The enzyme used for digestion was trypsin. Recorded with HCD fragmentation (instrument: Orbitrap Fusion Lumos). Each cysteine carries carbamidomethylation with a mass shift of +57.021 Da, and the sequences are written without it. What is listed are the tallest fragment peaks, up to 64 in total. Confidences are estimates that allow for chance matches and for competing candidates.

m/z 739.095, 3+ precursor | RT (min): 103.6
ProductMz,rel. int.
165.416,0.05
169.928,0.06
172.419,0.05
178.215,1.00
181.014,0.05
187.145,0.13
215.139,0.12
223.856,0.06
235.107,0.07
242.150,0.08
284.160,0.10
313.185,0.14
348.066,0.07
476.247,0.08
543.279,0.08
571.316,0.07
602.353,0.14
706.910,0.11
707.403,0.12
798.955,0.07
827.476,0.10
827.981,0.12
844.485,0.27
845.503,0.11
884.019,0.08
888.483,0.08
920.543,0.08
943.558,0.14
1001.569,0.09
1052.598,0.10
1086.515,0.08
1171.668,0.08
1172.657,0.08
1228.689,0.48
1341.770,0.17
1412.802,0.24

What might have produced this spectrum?
LTSFIGAIAIGDLVK(gg)STLGPK, probability 99%

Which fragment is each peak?
a2	187.145
b2	215.139
int(SF)	235.107
int(IGA)	242.150
b3-H2O	284.160
int(GAIA)	313.185
y6	602.353
y13^2	706.910
y16^2	827.476
y16^2+i	827.981
y7	844.485
y17^2	884.019
y8	943.558
y10	1171.668
y11	1228.689
y12	1341.770
y13	1412.802

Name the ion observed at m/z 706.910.
It is y13^2 at m/z 706.910: the last 13 residues (AIGDLVKSTLGPK), charge 2+.